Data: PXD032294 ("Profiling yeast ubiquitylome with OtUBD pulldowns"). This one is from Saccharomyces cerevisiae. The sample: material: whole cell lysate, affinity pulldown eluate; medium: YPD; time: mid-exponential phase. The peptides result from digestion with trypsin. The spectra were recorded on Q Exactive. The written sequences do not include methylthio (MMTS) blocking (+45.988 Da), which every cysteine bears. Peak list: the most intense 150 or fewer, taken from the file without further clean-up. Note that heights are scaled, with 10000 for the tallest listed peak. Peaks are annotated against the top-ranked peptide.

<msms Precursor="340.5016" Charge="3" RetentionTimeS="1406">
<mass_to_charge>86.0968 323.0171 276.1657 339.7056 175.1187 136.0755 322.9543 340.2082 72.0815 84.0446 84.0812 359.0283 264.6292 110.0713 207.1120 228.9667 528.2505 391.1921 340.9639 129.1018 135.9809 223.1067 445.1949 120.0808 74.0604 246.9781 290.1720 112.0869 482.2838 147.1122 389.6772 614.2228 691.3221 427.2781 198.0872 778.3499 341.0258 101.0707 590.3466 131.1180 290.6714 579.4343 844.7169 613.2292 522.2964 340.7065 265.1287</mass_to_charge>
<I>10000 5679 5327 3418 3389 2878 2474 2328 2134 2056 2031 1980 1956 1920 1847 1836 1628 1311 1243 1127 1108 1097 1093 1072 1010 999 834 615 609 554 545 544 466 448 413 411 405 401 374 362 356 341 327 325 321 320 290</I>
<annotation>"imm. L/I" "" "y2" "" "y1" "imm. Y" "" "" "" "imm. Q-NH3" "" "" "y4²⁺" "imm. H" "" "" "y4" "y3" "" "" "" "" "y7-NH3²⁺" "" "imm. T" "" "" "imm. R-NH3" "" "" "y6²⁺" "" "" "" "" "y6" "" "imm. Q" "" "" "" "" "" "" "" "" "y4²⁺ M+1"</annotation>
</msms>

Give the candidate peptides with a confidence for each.
LQSYHDTR [0.99]

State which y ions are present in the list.
y1, y2, y3, y4 and y6.

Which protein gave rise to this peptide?
Carnitine O-acetyltransferase YAT2 (YAT2, P40017), residues 84 to 91.

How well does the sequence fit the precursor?
The theoretical m/z is 340.5017, which gives an error of -0.2 ppm.